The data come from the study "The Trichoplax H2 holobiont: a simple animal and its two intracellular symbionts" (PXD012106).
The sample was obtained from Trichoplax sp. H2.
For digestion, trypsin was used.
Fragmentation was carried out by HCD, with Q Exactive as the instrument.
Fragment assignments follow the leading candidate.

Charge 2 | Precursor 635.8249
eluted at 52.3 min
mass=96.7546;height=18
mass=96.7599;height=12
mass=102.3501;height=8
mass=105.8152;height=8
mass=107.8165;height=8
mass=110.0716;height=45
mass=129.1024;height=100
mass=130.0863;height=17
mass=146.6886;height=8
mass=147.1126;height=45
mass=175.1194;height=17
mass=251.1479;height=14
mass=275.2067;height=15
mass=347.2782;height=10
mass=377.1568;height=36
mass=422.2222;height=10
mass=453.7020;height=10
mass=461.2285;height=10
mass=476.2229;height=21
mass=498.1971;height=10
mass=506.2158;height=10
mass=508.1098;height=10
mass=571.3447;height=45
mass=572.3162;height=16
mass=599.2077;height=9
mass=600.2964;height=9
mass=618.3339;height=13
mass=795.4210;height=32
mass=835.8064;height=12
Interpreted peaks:
147.1126  y1 +K
275.2067  y2 +K
795.4210  y6
377.1568  b3 +[Gln->pyro-Glu]-QQH
476.2229  b4 +V
129.1024  y1-H2O
130.0863  y1-NH3
110.0716  immonium H
Assignment: [Gln->pyro-Glu]-QQHVYEEVKK
How sure: very likely, 90%
Formula: C57H87N15O18; Theoretical neutral mass: 1269.6354 Da; Mass error: -0.1 ppm; Matched intensity: 54%; Protein: ATP synthase subunit b (TRIADDRAFT_63741, B3RRP7); Position in protein: 182-191; Observed mass: 1269.635 Da; Stretches of unproven order: Q1-H3, Y5-V8